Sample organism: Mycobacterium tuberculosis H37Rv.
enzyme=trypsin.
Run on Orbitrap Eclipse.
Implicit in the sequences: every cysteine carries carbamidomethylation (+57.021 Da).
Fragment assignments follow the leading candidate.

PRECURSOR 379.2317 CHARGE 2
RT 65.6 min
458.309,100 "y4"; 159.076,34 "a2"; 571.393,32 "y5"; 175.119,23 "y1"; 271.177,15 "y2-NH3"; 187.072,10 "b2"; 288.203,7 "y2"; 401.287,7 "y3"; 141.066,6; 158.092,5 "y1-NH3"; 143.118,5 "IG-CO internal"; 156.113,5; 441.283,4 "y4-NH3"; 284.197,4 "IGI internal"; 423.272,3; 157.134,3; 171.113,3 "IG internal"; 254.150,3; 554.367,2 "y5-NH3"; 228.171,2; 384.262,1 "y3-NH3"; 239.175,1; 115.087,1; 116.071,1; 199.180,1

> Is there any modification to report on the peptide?
No, there is none to report.

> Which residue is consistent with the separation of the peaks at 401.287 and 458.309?
The separation is 57.022, consistent with glycine (G) at residue mass 57.021.

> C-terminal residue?
Arginine, symbol R.

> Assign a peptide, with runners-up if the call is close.
DAIGILR
Certainty: firm